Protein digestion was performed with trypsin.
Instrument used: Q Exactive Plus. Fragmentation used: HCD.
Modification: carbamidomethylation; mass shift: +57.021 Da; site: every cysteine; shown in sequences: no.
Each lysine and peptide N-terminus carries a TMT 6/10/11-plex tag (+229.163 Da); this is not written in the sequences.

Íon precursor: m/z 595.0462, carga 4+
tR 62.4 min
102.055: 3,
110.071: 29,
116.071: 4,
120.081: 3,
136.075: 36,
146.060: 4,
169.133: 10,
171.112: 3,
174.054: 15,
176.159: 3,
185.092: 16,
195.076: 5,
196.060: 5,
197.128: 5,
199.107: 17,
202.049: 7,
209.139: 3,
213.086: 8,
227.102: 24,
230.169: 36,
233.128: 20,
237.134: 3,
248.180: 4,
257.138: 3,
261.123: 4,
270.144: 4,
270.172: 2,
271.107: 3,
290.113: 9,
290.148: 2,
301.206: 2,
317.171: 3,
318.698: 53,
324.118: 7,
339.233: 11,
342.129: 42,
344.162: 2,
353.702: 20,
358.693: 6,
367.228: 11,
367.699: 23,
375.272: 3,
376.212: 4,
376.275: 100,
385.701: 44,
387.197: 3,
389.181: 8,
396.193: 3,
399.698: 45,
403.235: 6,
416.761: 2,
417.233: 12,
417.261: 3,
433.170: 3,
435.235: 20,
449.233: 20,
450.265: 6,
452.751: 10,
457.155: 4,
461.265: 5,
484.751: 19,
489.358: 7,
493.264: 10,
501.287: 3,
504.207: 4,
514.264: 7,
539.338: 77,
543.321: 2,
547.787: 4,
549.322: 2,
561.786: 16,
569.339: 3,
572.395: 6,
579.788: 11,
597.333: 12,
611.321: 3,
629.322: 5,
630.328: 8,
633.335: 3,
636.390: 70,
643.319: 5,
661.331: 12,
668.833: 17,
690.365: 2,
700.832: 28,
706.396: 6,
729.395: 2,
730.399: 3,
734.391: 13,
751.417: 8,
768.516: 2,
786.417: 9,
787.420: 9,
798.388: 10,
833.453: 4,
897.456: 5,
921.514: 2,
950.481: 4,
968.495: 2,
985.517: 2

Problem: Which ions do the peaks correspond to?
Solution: y1 (376.275) | y2 (539.338) | y2++ (270.172) | y3 (636.390) | y3++ (318.698) | y4 (751.417) | y4++ (376.212) | b1 (367.228) | b2 (514.264) | b3 (661.331) | b4 (798.388) | b4++ (399.698) | b5 (897.456) | b5++ (449.233) | b6 (968.495) | b6++ (484.751) | b7+++ (396.193) | b8++ (643.319) | b9++ (700.832) | y4-NH3 (734.391) | y4-NH3++ (367.699) | b2-CH4SO (450.265) | b3-CH4SO (597.333) | b6-H2O (950.481) | a1 (339.233) | a3 (633.335) | internal VA (171.112) | internal DP-CO (185.092) | internal PE-CO (199.107) | internal HV-CO (209.139) | internal DP (213.086) | internal PE (227.102) | internal PY-CO (233.128) | internal HV (237.134) | internal PY (261.123) | internal AW[+31.9898] (290.113) | internal DPE-H2O (324.118) | internal DPE (342.129) | internal VAW[+31.9898] (389.181) | internal W[+31.9898]VD (433.170) | internal DPED (457.155) | internal AW[+31.9898]VD (504.207) | imm E (102.055) | imm H (110.071) | imm F (120.081) | imm Y (136.075) | whole tag (230.169)

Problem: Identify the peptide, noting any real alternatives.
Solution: HM[+15.9949]FHVAW[+31.9898]VDPEDPYK
Reliability: 0.85
Also possible: something unlisted (0.15)

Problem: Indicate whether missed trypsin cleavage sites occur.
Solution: Missed cleavages: none.

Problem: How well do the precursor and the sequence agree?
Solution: A theoretical m/z of 595.0476 puts the error at -2.4 ppm.